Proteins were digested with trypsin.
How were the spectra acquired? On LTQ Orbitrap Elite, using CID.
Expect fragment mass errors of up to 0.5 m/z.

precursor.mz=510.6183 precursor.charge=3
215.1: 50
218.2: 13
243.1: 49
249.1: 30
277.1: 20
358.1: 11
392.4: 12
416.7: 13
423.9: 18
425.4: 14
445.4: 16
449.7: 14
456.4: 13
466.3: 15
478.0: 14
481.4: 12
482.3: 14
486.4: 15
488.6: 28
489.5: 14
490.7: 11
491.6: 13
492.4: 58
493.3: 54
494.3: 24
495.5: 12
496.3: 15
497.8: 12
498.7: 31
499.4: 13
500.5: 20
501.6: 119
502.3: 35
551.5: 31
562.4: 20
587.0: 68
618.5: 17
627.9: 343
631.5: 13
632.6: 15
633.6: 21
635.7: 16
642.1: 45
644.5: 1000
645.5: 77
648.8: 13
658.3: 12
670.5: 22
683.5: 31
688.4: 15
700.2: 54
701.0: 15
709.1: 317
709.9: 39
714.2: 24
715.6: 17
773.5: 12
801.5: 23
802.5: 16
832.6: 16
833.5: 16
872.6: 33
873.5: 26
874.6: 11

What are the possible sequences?
LEDAVAVSKEELVK 99%

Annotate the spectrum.
ion	m/z
y12++	644.5
y13++	709.1
y9++	501.6
b2+	243.1
y10++	551.5

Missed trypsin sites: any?
1 altogether: after K9.

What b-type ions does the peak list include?
b2.

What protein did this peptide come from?
Phosphoenolpyruvate-protein phosphotransferase (ptsI, A0AB74R592), residues 42 to 55; it is shared, with other genes numbering 1.

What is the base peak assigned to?
For m/z 644.5, the assignment is y12++: the last 12 residues (DAVAVSKEELVK), charge 2+.